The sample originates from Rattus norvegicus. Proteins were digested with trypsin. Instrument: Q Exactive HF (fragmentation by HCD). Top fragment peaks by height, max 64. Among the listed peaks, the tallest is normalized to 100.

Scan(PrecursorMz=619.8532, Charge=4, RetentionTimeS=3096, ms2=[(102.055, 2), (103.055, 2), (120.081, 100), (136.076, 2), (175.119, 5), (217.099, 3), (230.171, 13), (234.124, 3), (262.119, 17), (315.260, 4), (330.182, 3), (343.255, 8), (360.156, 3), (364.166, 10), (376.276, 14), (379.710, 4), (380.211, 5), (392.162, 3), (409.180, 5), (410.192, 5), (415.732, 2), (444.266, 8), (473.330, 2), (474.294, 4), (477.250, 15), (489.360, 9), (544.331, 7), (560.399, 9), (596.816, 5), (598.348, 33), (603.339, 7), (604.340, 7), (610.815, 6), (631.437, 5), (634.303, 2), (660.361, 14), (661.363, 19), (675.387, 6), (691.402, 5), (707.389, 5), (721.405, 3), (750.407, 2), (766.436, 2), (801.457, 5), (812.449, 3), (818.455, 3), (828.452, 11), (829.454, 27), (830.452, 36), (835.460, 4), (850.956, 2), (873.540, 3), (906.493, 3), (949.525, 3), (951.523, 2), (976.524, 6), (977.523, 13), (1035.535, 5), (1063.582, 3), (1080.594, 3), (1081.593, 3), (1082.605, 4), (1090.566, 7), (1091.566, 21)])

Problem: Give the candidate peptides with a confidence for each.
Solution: (tmt)-GTVGFSGAELENLVNQAALK(tmt)
Probability correct: 0.99
Runners-up: none

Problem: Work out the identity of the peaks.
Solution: 120.081 is Imm-F, 376.276 is y1, 230.171 is cleaved tag, 560.399 is y3, 489.360 is y2, 544.331 is b4, 691.402 is b5, 1035.535 is b9, 631.437 is y4, 835.460 is b7, 873.540 is y6, 906.493 is b8, 102.055 is Imm-E

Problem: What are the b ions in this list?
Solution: b4, b5, b7, b8 and b9.

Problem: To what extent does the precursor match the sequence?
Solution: The deviation from the calculated m/z of 619.8507 is +4.0 ppm.

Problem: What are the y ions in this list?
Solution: y1, y2, y3, y4 and y6.